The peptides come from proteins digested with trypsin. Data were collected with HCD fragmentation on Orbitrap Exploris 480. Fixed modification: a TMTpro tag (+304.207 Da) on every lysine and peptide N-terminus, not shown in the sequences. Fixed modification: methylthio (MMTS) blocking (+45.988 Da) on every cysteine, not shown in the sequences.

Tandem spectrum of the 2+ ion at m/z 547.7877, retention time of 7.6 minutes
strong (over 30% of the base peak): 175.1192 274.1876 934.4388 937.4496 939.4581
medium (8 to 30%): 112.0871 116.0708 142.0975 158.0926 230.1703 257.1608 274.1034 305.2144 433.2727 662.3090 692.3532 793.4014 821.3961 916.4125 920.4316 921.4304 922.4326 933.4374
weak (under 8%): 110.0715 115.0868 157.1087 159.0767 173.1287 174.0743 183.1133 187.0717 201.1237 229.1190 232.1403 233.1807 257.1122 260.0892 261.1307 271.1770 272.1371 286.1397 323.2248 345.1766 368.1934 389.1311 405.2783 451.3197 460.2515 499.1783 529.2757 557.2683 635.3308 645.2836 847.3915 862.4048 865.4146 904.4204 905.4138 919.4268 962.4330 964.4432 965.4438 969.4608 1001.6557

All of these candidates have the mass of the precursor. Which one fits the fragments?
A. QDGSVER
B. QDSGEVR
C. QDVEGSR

The answer is B.

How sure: probable, 95%
What each peak is:
y(1): 175.1192
y(2): 274.1876
y(4): 460.2515
y(6): 662.3090
b(1): 433.2727
b(3): 635.3308
b(4): 692.3532
b(5): 821.3961
y(1)-H2O: 157.1087
y(1)-NH3: 158.0926
y(2)-NH3: 257.1608
y(5)-H2O: 529.2757
y(6)-NH3: 645.2836
a(1): 405.2783
a(5): 793.4014
internal GE-CO: 159.0767
internal GE: 187.0717
internal EV-CO: 201.1237
internal EV: 229.1190
internal DSG: 260.0892
internal SGE: 274.1034
internal GEV: 286.1397
internal DSGE: 389.1311
imm(R-NH3): 112.0871
cleaved tag: 305.2144